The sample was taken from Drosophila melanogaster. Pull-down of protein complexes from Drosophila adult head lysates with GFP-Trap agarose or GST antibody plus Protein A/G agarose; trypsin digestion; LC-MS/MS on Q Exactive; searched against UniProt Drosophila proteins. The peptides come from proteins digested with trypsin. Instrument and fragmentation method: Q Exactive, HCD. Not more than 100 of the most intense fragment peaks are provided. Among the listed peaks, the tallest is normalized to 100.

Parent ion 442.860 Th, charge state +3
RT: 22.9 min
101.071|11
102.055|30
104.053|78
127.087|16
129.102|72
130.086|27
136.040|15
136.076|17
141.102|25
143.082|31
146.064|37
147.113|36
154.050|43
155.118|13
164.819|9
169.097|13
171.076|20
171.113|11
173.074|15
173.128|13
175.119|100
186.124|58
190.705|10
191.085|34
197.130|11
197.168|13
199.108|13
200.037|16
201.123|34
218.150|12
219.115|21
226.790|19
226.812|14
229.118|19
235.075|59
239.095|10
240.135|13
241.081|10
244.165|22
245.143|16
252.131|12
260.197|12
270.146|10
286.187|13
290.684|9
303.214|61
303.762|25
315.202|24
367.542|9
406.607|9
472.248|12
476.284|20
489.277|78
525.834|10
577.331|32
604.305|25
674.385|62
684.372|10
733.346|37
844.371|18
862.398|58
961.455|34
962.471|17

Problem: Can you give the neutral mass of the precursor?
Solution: The m/z less the proton mass (1.00728), all multiplied by 3, is 1325.558 Da.

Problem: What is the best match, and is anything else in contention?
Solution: M[Oxidation]SMVEEDGEKR (95%)

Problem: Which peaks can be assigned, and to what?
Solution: 102.055 -> immonium E | 104.053 -> immonium M | 171.076 -> b2-CH4SO | 175.119 -> y1 | 235.075 -> b2 | 245.143 -> y4++ | 286.187 -> y2-NH3 | 303.214 -> y2 | 472.248 -> y4-NH3 | 489.277 -> y4 | 604.305 -> y5 | 733.346 -> y6 | 844.371 -> y7-H2O | 862.398 -> y7 | 961.455 -> y8